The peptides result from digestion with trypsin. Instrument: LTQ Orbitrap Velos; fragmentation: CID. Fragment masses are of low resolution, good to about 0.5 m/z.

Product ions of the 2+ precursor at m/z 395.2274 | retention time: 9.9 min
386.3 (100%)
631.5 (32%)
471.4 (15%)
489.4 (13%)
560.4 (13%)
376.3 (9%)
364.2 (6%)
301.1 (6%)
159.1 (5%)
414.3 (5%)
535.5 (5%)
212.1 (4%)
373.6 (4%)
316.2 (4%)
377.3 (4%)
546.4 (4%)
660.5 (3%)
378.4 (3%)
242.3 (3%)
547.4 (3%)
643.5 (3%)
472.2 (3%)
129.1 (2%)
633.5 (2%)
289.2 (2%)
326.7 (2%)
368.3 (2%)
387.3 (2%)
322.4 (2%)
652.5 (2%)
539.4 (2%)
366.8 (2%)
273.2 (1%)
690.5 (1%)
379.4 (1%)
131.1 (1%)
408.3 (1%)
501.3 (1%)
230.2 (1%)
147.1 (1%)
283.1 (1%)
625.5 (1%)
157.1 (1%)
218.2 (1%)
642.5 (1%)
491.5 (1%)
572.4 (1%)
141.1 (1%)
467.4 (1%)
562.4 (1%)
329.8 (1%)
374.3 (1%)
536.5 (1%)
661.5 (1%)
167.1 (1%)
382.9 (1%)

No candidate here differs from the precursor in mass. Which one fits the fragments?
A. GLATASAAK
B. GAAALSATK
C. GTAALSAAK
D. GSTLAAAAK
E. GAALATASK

C
Ion matches (b and y): 10 for A, 6 for B, 16 for C, 8 for D and 5 for E.

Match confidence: confident
Interpreted peaks: 129.1 (y_1-H2O) | 159.1 (b_2) | 212.1 (b_3-H2O) | 289.2 (y_3) | 301.1 (b_4) | 316.2 (y_7^2) | 376.3 (y_4) | 386.3 (precursor-H2O^2) | 414.3 (b_5) | 471.4 (y_5-H2O) | 489.4 (y_5) | 560.4 (y_6) | 631.5 (y_7) | 643.5 (b_8)